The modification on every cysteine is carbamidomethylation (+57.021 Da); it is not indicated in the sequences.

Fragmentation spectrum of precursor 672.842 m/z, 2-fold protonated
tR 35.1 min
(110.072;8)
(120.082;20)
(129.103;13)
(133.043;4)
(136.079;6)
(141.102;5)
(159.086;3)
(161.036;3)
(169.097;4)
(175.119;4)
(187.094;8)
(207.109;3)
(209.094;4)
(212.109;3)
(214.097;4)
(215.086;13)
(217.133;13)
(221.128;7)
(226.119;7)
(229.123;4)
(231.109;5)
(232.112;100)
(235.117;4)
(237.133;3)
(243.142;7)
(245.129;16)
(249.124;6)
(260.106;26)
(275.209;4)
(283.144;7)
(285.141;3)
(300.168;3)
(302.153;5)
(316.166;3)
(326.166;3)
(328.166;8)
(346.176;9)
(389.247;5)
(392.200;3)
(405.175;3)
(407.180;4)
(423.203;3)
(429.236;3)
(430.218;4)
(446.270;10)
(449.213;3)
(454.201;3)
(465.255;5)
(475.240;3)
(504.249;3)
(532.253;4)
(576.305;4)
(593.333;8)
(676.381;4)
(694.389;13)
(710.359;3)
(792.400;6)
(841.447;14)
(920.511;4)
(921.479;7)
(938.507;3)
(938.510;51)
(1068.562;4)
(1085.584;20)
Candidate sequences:
#1 CVFPFTFGNKK (confidence 99%)
Elemental formula: C64H93N15O15S
Explained intensity: 70%
Bonds covered: 8 of 10
Peak annotations: immonium F 120.082, y1-H2O 129.103, a1 133.043, int(FP-CO) 217.133, int(FT-CO) 221.128, a2 232.112, int(FP) 245.129, int(FT) 249.124, b2 260.106, y2 275.209, int(GNK) 300.168, int(PFT-H2O) 328.166, int(PFT) 346.176, y3 389.247, int(FPF) 392.200, b3 407.180, y4 446.270, y5-NH3 576.305, y5 593.333, y6-H2O 676.381, y6 694.389, y7 841.447, y8-H2O 920.511, y8-NH3 921.479, y8 938.510, y9-NH3 1068.562, y9 1085.584

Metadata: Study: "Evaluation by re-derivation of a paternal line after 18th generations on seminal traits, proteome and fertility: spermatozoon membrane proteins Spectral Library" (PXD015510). The sample was taken from Oryctolagus cuniculus cuniculus. Pooled sperm membrane protein extracts resolved by 1D SDS-PAGE, 5 gel slices in-gel trypsin digested; nanoLC C18 30-min gradient on TripleTOF 5600, data-dependent acquisition for SWATH spectral library. Sample details: strain: paternal line R; material: spermatozoa. Digestion protease: trypsin. Instrument | TripleTOF 5600.